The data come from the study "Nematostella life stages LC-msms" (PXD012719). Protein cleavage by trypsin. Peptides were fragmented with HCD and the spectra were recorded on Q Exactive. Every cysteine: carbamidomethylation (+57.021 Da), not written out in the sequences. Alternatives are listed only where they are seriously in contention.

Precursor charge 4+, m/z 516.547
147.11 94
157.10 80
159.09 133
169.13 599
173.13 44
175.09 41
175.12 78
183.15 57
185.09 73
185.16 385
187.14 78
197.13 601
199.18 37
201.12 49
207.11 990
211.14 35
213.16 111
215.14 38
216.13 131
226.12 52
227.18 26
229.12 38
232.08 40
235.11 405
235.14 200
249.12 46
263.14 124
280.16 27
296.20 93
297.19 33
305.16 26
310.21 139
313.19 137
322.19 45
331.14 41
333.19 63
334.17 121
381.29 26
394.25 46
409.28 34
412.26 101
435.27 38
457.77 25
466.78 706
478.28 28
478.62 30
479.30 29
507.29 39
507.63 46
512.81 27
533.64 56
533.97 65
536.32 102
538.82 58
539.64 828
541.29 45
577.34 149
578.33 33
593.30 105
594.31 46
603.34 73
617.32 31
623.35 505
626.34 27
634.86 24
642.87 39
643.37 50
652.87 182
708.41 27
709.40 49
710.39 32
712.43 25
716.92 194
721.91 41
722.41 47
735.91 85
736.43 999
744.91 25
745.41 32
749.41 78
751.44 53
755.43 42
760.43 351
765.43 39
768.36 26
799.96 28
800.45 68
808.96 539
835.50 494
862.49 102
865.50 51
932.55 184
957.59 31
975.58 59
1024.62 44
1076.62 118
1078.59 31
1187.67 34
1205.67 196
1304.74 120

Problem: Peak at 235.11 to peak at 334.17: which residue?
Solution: The gap is 99.06, which matches valine (V), residue mass 99.07.

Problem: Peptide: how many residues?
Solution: 17 residues.

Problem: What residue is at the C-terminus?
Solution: Lysine (K)

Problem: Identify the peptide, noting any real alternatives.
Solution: AYVLPSKVETLLRPYWK
P(correct): 0.99

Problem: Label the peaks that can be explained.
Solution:
207.11 a2
539.64 y13^3
197.13 internal TL-H2O
808.96 y13^2
235.11 b2
185.16 internal VL-CO
760.43 y12^2
235.14 internal YV-CO
1205.67 y9
716.92 y11^2
652.87 y10^2
577.34 y14^3
310.21 internal VLP
313.19 internal PSK
159.09 W immonium
216.13 internal SK
263.14 internal YV
334.17 b3
1304.74 y10
1076.62 y8
213.16 internal VL
593.30 y4
862.49 y6
412.26 internal PSKV
147.11 y1
157.10 internal PS-CO
187.14 internal TL-CO
749.41 y5
603.34 y9^2
185.09 internal PS
800.45 y13-NH3^2
333.19 y2
975.58 y7
538.82 y8^2
183.15 internal LP-CO
751.44 y12-H2O^2
865.50 y14^2
201.12 internal VE-CO
507.63 y12^3 M+1
541.29 internal PSKVE
507.29 y12^3
215.14 internal TL
229.12 internal VE
199.18 internal LL-CO
211.14 internal LP
1187.67 y9-H2O
478.62 y11^3 M+1
799.96 y13-H2O^2
478.28 y11^3
227.18 internal LL